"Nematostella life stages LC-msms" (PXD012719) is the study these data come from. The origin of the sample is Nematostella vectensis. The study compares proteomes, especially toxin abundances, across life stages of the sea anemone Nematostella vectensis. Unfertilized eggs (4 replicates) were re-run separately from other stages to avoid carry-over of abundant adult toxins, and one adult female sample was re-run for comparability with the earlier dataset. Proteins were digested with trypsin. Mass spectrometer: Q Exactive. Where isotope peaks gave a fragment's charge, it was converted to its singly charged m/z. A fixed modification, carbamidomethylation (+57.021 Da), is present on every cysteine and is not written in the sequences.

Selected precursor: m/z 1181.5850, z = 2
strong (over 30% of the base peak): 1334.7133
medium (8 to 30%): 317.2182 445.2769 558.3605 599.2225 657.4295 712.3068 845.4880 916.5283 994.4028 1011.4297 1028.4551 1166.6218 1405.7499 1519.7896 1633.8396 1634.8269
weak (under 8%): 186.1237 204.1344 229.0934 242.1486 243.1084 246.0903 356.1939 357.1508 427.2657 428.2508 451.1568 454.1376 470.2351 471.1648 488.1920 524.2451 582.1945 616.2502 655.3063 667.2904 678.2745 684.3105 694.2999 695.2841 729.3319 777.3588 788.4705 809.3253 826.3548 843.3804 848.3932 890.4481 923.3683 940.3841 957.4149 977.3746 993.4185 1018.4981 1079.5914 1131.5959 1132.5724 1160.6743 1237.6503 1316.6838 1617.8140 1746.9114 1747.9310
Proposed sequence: GAMNNQLNNAPASYAGMVLQLGK, probability 99%
Formula: C100H164N30O32S2
Calculated mass: 2361.1569 Da
Precursor mass error: -0.6 ppm
Bonds covered: 17 of 22
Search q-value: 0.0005
Measured neutral mass: 2361.155 Da
Residues whose order the peaks leave open: G1-N5, G22-K23
Annotated peaks: 1334.7133 is y13, 1011.4297 is b10-17, 1405.7499 is y14, 558.3605 is y5, 845.4880 is y8, 1519.7896 is y15, 916.5283 is y9, 317.2182 is y3, 1028.4551 is b10, 1633.8396 is y16, 657.4295 is y6, 445.2769 is y4, 712.3068 is b7-17, 1166.6218 is y11, 599.2225 is b6-17, 1079.5914 is y10, 204.1344 is y2, 1746.9114 is y17, 471.1648 is b5-17, 729.3319 is b7, 488.1920 is b5, 616.2502 is b6, 428.2508 is y4-17, 1237.6503 is y12, 243.1084 is int. NQ, 826.3548 is b8-17, 788.4705 is y7, 470.2351 is int. NNQL, 427.2657 is y4-18, 242.1486 is int. QL, 246.0903 is int. MN, 357.1508 is int. NNQ, 229.0934 is int. NN, 356.1939 is int. NQL, 957.4149 is b9, 843.3804 is b8, 186.1237 is y2-18